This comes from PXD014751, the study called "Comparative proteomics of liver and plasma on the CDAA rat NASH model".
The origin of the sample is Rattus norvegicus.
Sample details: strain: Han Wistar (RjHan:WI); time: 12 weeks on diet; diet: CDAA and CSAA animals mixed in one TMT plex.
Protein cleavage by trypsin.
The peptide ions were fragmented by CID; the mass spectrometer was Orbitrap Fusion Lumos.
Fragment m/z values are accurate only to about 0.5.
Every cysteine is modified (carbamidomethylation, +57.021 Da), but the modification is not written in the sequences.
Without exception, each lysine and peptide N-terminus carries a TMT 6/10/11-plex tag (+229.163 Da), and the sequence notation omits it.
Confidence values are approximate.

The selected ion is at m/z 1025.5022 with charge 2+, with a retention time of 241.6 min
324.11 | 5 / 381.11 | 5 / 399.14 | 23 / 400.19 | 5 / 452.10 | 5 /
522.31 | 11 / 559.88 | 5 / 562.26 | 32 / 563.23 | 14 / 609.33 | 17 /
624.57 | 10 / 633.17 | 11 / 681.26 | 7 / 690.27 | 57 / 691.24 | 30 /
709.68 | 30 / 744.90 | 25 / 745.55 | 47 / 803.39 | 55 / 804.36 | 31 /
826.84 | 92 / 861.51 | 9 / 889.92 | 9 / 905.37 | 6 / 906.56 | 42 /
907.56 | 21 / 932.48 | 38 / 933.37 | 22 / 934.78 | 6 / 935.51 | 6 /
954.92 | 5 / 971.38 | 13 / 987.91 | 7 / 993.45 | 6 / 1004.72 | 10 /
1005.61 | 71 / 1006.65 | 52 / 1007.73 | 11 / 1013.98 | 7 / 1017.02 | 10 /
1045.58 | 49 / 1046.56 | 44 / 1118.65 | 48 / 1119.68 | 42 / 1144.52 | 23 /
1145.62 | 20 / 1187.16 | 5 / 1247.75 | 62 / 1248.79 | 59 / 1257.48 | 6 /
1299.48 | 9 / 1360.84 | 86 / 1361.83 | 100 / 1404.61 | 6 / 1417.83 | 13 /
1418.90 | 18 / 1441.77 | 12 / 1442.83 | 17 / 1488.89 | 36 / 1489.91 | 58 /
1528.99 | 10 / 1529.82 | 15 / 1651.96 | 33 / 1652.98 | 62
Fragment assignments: 381.11: y3-H2O; 399.14: y3; 400.19: y3 isotope; 522.31: b2; 562.26: y4; 563.23: y4 isotope; 609.33: b3; 633.17: y5; 690.27: y6; 691.24: y6 isotope; 803.39: y7; 804.36: y7 isotope; 906.56: b6; 907.56: b6 isotope; 932.48: y8; 933.37: y8 isotope; 1005.61: b7; 1006.65: b7 isotope; 1045.58: y9; 1118.65: b8; 1119.68: b8 isotope; 1144.52: y10; 1145.62: y10 isotope; 1247.75: b9; 1248.79: b9 isotope; 1360.84: b10; 1417.83: b11; 1441.77: y13; 1488.89: b12; 1528.99: y14; 1651.96: b13
Assignment: EYSPSLVLELGAYCGY
Assignment confidence: 99%
Mods: only the fixed ones; Elemental formula: C91[13C]4H141N18[15N]O29S; Mass error: -3.4 ppm; Matched intensity: 61%; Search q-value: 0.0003; From protein: Catechol O-methyltransferase (Comt, P22734); Measured neutral mass: 2048.990 Da; Order not fixed by the main ion series: E1-Y2, P4-L6, C14-Y16